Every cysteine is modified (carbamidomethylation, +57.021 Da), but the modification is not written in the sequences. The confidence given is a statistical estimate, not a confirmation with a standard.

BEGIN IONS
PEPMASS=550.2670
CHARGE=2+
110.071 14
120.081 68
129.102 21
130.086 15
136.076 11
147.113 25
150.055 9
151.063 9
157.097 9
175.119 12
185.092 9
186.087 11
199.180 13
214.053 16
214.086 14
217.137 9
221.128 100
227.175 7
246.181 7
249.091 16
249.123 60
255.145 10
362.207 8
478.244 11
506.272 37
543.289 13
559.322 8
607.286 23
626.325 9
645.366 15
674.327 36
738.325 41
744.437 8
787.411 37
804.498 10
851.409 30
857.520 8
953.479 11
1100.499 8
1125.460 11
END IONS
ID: TFIMEVM[Oxidation]GR
Confidence in the match: 99%
Mods: oxidation on M7; Theoretical neutral mass: 1098.5202 Da; Mass error: -0.7 ppm; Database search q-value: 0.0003
Identified fragments: imm(F) 120.081, y1 175.119, a2 221.128, b2 249.123, b3 362.207, y4 478.244, y5-CH4SO 543.289, y5 607.286, y6-CH4SO 674.327, y6 738.325, y7-CH4SO 787.411, y7 851.409

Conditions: Organisms in this study: Spodoptera frugiperda and Trichoplusia ni. Sample conditions: strain: Sf21; material: cells; extract: tryptic peptides, high pH reversed-phase prefractionated; method: MaxQuant Andromeda peak list, HCD FTMS. The digest was prepared with trypsin. The software merged each recognised isotope cluster into one peak at charge 1.